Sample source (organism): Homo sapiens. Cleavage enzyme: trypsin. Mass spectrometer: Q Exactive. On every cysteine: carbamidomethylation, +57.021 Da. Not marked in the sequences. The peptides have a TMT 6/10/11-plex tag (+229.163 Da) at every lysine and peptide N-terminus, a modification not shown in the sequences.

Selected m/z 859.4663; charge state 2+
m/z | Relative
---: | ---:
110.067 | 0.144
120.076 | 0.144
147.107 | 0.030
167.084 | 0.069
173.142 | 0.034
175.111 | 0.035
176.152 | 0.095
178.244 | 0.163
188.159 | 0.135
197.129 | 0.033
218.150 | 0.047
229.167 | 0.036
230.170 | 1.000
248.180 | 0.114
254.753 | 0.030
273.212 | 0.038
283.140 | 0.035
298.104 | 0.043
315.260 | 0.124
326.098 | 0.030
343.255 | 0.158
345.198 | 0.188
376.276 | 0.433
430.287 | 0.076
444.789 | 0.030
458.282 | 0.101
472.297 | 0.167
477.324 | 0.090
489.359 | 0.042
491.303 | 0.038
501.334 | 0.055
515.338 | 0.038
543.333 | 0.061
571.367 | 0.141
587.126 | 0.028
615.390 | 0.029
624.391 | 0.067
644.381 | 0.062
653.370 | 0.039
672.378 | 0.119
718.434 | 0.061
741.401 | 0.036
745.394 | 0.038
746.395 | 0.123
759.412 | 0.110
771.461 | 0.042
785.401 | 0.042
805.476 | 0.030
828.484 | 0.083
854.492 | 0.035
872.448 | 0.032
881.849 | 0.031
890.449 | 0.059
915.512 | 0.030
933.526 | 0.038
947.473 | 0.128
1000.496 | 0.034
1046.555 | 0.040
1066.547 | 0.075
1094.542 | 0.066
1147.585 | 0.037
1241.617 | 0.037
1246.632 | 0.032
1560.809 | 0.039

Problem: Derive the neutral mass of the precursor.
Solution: From (m/z − 1.00728) × 2 we get 1716.918 Da.

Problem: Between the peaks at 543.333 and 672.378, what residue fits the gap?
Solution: The step is 129.045; glutamate (E) has residue mass 129.043 and matches it.

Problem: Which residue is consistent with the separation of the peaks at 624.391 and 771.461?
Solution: Spacing 147.070 -> phenylalanine (F), residue mass 147.068.

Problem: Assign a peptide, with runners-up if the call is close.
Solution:
#1 LEAESMGFFTK (almost certain, 99%)

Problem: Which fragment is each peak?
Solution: y(1) +K 376.276, y(2) +T 477.324, y(3) +F 624.391, y(4) +F 771.461, y(5) +G 828.484, y(7) +SM 1046.555, y(9) +AE 1246.632, b(1) +L 343.255, b(2) +E 472.297, b(3) +A 543.333, b(4) +E 672.378, b(5) +S 759.412, b(6) +M 890.449, b(7) +G 947.473, b(8) +F 1094.542, b(9) +F 1241.617, b(5)-H2O 741.401, b(6)-H2O 872.448, a(1) 315.260, a(3) 515.338, a(4) 644.381, a(8) 1066.547, cleaved tag 230.170